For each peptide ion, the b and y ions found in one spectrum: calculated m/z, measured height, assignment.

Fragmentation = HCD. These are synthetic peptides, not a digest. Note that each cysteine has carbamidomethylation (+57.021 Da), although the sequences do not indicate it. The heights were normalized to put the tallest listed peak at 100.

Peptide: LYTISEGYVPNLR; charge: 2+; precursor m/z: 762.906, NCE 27
175.119:3 "y1+"
277.155:27 "b2+"
288.203:1 "y2+"
378.202:34 "b3+"
402.246:2 "y3+"
491.286:3 "b4+"
499.299:75 "y4+"
517.767:2 "y9++"
574.309:1 "y10++"
578.318:2 "b5+"
598.367:24 "y5+"
624.833:2 "y11++"
706.364:1 "y12++"
707.361:2 "b6+"
761.430:17 "y6+"
764.383:2 "b7+"
818.452:65 "y7+"
927.446:2 "b8+"
947.495:33 "y8+"
1026.514:1 "b9+"
1034.526:100 "y9+"
1147.611:22 "y10+"
1248.658:30 "y11+"

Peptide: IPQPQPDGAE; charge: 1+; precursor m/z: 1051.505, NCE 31
211.144:5 "b2+"
339.203:24 "b3+"
436.255:6 "b4+"
488.199:100 "y5+"
564.314:37 "b5+"
616.257:3 "y6+"
713.310:82 "y7+"
776.394:8 "b7+"
841.369:5 "y8+"
904.452:9 "b9+"
938.421:19 "y9+"

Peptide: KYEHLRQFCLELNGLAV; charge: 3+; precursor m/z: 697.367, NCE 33
118.086:45 "y1+"
189.123:69 "y2+"
211.108:1 "b3++"
292.166:2 "b2+"
421.208:4 "b3+"
551.793:2 "b8++"
558.267:2 "b4+"
631.809:10 "b9++"
671.351:4 "b5+"
688.351:18 "b10++"
752.872:63 "b11++"
809.414:27 "b12++"
866.435:18 "b13++"
894.946:100 "b14++"
951.488:18 "b15++"
987.007:7 "b16++"
1102.579:2 "b8+"

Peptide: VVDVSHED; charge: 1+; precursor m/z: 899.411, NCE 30
199.144:6 "b2+"
314.171:36 "b3+"
400.146:100 "y3+"
413.239:7 "b4+"
487.178:62 "y4+"
500.271:9 "b5+"
586.247:24 "y5+"
637.330:27 "b6+"
701.274:27 "y6+"
766.373:43 "b7+"
800.342:5 "y7+"

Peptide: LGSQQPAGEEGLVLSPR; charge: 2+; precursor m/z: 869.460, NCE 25
171.113:2 "b2+"
258.145:1 "b3+"
272.172:13 "y2+"
359.204:22 "y3+"
386.203:11 "b4+"
472.288:12 "y4+"
514.262:40 "b5+"
571.356:10 "y5+"
611.315:2 "b6+"
612.833:6 "y12++"
676.862:5 "y13++"
682.352:5 "b7+"
684.440:1 "y6+"
739.373:1 "b8+"
740.891:3 "y14++"
741.462:7 "y7+"
784.407:3 "y15++"
812.918:2 "y16++"
868.416:3 "b9+"
870.504:8 "y8+"
997.458:2 "b10+"
999.547:3 "y9+"
1056.568:11 "y10+"
1127.605:5 "y11+"
1167.564:3 "b12+"
1224.658:100 "y12+"
1266.632:4 "b13+"
1352.717:8 "y13+"
1379.717:5 "b14+"
1466.749:2 "b15+"

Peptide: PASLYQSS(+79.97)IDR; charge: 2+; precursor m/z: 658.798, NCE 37
169.097:89 "b2+"
175.119:76 "y1+"
256.129:100 "b3+"
290.146:15 "y2+"
369.213:15 "b4+"
403.230:16 "y3+"
948.382:10 "y7+"

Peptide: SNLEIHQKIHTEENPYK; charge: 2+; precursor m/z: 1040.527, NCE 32
147.113:13 "y1+"
202.082:44 "b2+"
310.176:22 "y2+"
315.166:37 "b3+"
407.229:100 "y3+"
444.209:68 "b4+"
521.272:33 "y4+"
557.293:16 "b5+"
650.314:22 "y5+"
694.352:45 "b6+"
762.384:26 "y12++"
779.357:14 "y6+"
780.394:16 "b13++"
818.926:15 "y13++"
822.410:38 "b7+"
837.416:27 "b14++"
880.405:35 "y7+"
883.447:5 "y14++"
885.942:12 "b15++"
939.989:10 "y15++"
950.505:25 "b8+"
967.474:14 "b16++"
1017.464:46 "y8+"
1063.589:19 "b9+"
1130.548:28 "y9+"
1200.648:9 "b10+"
1258.643:39 "y10+"
1301.696:10 "b11+"
1386.701:22 "y11+"
1523.760:31 "y12+"
1559.781:10 "b13+"
1673.824:27 "b14+"

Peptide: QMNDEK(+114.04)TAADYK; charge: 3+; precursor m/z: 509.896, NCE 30
147.113:21 "y1+"
260.106:6 "b2+"
284.142:2 "y5++"
310.176:100 "y2+"
334.666:3 "y6++"
374.149:2 "b3+"
425.203:17 "y3+"
430.682:2 "b6++"
455.735:11 "y7++"
489.176:3 "b4+"
496.240:45 "y4+"
520.256:3 "y8++"
567.277:68 "y5+"
577.770:7 "y9++"
609.756:1 "b10++"
618.219:10 "b5+"
634.791:6 "y10++"
668.325:92 "y6+"
700.312:3 "y11++"
910.463:5 "y7+"
1154.532:2 "y9+"

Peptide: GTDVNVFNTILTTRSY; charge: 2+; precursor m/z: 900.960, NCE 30
159.076:2 "b2+"
274.103:28 "b3+"
373.172:13 "b4+"
425.214:5 "y3+"
487.215:12 "b5+"
526.262:18 "y4+"
586.283:14 "b6+"
627.310:34 "y5+"
733.352:3 "b7+"
740.394:41 "y6+"
853.478:17 "y7+"
954.525:22 "y8+"
1068.568:46 "y9+"
1215.637:100 "y10+"
1314.705:25 "y11+"
1428.748:32 "y12+"

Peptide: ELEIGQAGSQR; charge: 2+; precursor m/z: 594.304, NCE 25
175.119:3 "y1+"
243.134:22 "b2+"
303.178:3 "y2+"
372.177:31 "b3+"
390.210:5 "y3+"
408.720:9 "y8++"
447.231:27 "y4+"
473.241:6 "y9++"
485.261:5 "b4+"
518.268:31 "y5+"
529.783:2 "y10++"
542.282:2 "b5+"
646.327:16 "y6+"
670.341:2 "b6+"
703.348:100 "y7+"
741.378:3 "b7+"
816.432:39 "y8+"
945.475:26 "y9+"

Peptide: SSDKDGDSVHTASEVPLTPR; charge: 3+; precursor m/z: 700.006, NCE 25
272.172:4 "y2+"
292.182:11 "y5++"
418.193:3 "b4+"
514.718:54 "b10++"
533.220:9 "b5+"
565.241:65 "b11++"
583.356:100 "y5+"
600.760:47 "b12++"
604.325:32 "y11++"
644.276:24 "b13++"
682.425:24 "y6+"
697.375:21 "y13++"
705.269:15 "b7+"
708.797:51 "b14++"
758.332:100 "b15++"
783.400:14 "y15++"
811.467:16 "y7+"
840.913:36 "y16++"
891.369:20 "b9+"
898.499:48 "y8+"
904.961:4 "y17++"
962.474:5 "y18++"
969.536:40 "y9+"
1070.584:42 "y10+"

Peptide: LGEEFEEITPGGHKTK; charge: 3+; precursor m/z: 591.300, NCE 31
147.113:28 "y1+"
171.113:22 "b2+"
248.160:8 "y2+"
300.155:10 "b3+"
362.709:39 "y7++"
376.255:4 "y3+"
413.233:13 "y8++"
429.198:7 "b4+"
469.775:3 "y9++"
513.314:3 "y4+"
534.296:12 "y10++"
570.336:5 "y5+"
576.266:3 "b5+"
598.817:9 "y11++"
627.357:13 "y6+"
672.351:17 "y12++"
705.309:7 "b6+"
724.410:100 "y7+"
736.873:12 "y13++"
801.394:12 "y14++"
813.394:4 "b15++"
825.458:35 "y8+"
829.905:37 "y15++"
834.352:15 "b7+"
938.542:11 "y9+"
947.436:5 "b8+"
1067.584:12 "y10+"
1196.627:8 "y11+"

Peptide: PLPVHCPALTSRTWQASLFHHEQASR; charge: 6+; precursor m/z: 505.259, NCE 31
175.119:19 "y1+"
211.144:52 "b2+"
262.151:5 "y2+"
333.188:11 "y3+"
337.830:7 "y8+++"
352.681:17 "b6++"
364.178:43 "y6++"
401.207:4 "b7++"
404.535:5 "y10+++"
432.707:67 "y7++"
436.726:19 "b8++"
461.247:23 "y4+"
493.268:6 "b9++"
506.241:100 "y8++"
539.617:5 "b14+++"
544.324:6 "b5+"
562.783:32 "y9++"
582.303:6 "b15+++"
587.308:6 "b11++"
590.289:45 "y5+"
606.299:53 "y10++"
641.818:29 "y11++"
647.654:10 "y16+++"
681.337:42 "y17+++"
704.355:18 "b6+"
705.847:6 "y12++"
719.031:29 "y18+++"
727.348:80 "y6+"
742.710:14 "y19+++"
775.061:7 "y20+++"
801.408:6 "b7+"
808.922:6 "b14++"
864.407:20 "y7+"
1011.476:8 "y8+"

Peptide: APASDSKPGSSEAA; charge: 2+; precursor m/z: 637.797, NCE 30
161.092:14 "y2+"
169.097:50 "b2+"
240.134:22 "b3+"
327.166:9 "b4+"
442.193:12 "b5+"
529.225:9 "b6+"
557.754:40 "b12++"
593.273:32 "b13++"
602.278:100 "y13++"
618.273:39 "y7+"
657.320:12 "b7+"
746.368:6 "y8+"
811.394:3 "b9+"
833.400:19 "y9+"
948.427:20 "y10+"
1035.459:42 "y11+"
1106.496:46 "y12+"
1114.501:6 "b12+"
1203.549:4 "y13+"